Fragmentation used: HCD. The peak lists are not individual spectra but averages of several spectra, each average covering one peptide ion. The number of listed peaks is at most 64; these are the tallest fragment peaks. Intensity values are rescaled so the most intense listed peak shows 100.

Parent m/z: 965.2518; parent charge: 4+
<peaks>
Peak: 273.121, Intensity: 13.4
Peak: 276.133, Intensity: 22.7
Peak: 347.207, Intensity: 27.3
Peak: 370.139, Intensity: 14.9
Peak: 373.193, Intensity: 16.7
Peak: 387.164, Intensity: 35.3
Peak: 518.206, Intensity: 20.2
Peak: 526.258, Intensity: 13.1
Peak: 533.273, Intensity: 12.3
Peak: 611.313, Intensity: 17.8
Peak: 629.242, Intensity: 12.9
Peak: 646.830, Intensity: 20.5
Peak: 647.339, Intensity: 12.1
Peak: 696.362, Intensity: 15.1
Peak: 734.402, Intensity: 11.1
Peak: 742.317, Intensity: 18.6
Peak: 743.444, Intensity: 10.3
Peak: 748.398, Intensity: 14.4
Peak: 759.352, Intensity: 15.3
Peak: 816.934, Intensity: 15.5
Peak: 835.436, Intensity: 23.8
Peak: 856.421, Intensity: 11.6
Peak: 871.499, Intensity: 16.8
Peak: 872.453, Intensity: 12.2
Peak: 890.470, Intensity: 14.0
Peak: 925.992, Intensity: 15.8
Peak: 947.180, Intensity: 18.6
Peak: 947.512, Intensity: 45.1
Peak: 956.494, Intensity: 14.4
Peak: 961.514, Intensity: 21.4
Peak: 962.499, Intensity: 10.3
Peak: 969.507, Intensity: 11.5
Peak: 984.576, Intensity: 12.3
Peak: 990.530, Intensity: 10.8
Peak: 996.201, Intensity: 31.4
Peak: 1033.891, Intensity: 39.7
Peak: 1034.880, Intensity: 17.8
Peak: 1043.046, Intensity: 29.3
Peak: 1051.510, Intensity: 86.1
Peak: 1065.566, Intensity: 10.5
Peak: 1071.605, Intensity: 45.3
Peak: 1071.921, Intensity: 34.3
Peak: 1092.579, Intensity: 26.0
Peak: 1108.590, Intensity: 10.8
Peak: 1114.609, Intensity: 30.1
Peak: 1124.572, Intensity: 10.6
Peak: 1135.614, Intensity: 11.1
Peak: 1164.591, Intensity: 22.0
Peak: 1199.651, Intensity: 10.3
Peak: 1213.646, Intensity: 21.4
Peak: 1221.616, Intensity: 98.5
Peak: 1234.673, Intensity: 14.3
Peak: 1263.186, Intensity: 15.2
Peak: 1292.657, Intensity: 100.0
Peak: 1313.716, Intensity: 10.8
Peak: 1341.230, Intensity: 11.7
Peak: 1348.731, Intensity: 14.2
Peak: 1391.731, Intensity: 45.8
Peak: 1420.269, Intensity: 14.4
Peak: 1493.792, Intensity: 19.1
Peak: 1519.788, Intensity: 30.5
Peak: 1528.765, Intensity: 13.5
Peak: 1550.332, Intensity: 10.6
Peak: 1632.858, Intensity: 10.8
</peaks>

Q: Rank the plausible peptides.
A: {"NSGQMQIIFGTGVVNKVYAAFIQVAGISESSKADTAR": "confident, 99%"}

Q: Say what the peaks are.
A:
1292.66: y13
1221.62: y12
1051.51: y10
1391.73: y14
1071.61: y31^3
947.51: y28^3 13C
1033.89: y30^3
387.16: b4
996.20: y29^3
1519.79: y15
1043.05: y20^2
347.21: y3
1092.58: y21^2
835.44: y8
1164.59: y11
961.51: y19^2
1213.65: y23^2
646.83: y13^2
518.21: b5
1493.79: y29^2
742.32: b7-NH3
947.18: y28^3
611.31: y12^2
373.19: MQI internal
925.99: y18^2
816.93: y16^2
759.35: b7
1263.19: y24^2
696.36: y14^2
370.14: b4-NH3
1420.27: y28^2
748.40: y7
890.47: y17^2
1528.77: b15-H2O
273.12: SGQ internal
526.26: y10^2
629.24: b6-NH3
533.27: y5
872.45: b8
647.34: y13^2 13C
1341.23: y26^2
1632.86: y16
1550.33: y30^2

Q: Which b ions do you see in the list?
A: b4, b5, b7 and b8.

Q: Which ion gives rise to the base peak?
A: Peak at m/z 1292.657, assigned y13: the last 13 residues (AGISESSKADTAR), charge 1+.

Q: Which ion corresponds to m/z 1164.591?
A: The ion observed at m/z 1164.591 is y11. It represents the last 11 residues (ISESSKADTAR), charge 1+.